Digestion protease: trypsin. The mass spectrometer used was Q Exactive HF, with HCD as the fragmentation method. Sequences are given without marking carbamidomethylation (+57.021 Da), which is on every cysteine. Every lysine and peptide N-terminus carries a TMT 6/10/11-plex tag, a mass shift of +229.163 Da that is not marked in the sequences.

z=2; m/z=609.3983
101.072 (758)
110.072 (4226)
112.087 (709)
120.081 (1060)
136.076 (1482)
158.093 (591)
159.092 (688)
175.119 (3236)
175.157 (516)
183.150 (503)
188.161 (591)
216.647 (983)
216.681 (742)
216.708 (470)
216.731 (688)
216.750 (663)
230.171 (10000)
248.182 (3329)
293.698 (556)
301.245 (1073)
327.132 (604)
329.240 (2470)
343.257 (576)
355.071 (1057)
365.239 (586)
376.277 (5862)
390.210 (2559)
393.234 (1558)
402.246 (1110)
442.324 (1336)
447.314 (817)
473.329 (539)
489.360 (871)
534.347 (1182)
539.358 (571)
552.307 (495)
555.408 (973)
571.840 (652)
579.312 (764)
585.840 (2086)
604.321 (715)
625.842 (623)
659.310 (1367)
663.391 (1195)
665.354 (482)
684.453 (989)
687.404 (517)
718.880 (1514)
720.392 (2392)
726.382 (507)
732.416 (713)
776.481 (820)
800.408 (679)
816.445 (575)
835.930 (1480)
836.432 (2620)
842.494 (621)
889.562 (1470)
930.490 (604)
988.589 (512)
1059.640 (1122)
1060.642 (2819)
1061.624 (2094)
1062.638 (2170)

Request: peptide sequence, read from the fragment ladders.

The precursor m/z of 609.3983 at charge 2+ translates to a neutral mass of 1216.782 Da.

The y series is read from the C-terminus and starts from water plus a proton (19.018):
y1 376.277: +357.259 = K(+229.16)
y2 447.314: +71.037 = A
y3 534.347: +87.033 = S
y4 663.391: +129.044 = E
y5 776.481: +113.090 = L/I
y6 889.562: +113.081 = L/I
Spacing between the final y ion and MH+: 328.23 = V with the terminal +229.16

The b series goes from the N-terminus, and its starting value is a proton (1.007):
b1 329.240: +328.233 = V with the terminal +229.16
b2 442.324: +113.084 = L/I
b3 555.408: +113.084 = L/I
b4 684.453: +129.045 = E
Delta mass, final b ion to full peptide (MH+ minus water): 515.33 = an open gap

The sequence assigned to this spectrum is VLLESAK, and its computed mass is 1216.780 Da. The steps do not tell L from I, so the letters chosen there are not shown by the ladders.

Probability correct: 0.99
Fragment assignments:
230.171 → tag ion
376.277 → y1
329.240 → b1
889.562 → y6
442.324 → b2
663.391 → y4
534.347 → y3
301.245 → a1
684.453 → b4
555.408 → b3
776.481 → y5
447.314 → y2